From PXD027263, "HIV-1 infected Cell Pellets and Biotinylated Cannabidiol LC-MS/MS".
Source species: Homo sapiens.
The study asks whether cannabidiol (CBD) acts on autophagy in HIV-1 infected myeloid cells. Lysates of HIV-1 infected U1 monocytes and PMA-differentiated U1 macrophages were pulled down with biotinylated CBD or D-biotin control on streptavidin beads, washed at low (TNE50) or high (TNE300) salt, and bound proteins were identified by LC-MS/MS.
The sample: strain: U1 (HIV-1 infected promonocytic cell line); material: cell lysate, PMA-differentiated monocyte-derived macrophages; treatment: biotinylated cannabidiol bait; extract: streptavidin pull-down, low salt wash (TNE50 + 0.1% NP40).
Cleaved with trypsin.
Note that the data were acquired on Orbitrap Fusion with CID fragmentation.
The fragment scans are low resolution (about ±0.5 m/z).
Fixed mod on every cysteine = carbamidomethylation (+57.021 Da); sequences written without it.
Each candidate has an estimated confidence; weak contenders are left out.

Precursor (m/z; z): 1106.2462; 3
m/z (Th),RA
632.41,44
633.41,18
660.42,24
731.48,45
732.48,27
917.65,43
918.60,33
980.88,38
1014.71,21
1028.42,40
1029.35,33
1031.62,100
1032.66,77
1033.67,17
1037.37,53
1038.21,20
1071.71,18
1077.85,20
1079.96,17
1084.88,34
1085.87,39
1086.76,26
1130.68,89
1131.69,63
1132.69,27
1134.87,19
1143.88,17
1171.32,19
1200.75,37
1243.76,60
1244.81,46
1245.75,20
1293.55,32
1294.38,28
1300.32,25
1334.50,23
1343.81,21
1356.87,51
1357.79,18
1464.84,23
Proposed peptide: YTLNILEEIGGGQKVN(+0.98)DDIIVNWVNETLR
Posterior probability: 0.35
Runners-up: YTLNILEEIGGGQ(+0.98)KVNDDIIVNWVNETLR, probability 0.30; YTLNILEEIGGGQKVNDDIIVN(+0.98)WVNETLR, probability 0.15
The site of the modification is ambiguous.
Observed mass: 3315.717 Da
Ions assigned, taking the likeliest candidate:
* 632.41 = y5+
* 633.41 = y5+ 13C
* 731.48 = y6+
* 732.48 = y6+ 13C
* 917.65 = y7+
* 980.88 = y26+++ or b18++
* 1031.62 = y8+
* 1032.66 = y8+ 13C
* 1037.37 = b19++
* 1071.71 = b9-H2O+
* 1130.68 = y9+
* 1131.69 = y9+ 13C
* 1134.87 = b21-H2O++
* 1143.88 = b21++
* 1171.32 = y21++
* 1200.75 = b22++
* 1243.76 = y10+
* 1244.81 = y10+ 13C
* 1293.55 = b23++
* 1300.32 = y23++
* 1334.50 = b24-H2O++
* 1356.87 = y11+
* 1357.79 = y11+ 13C
* 1464.84 = b26++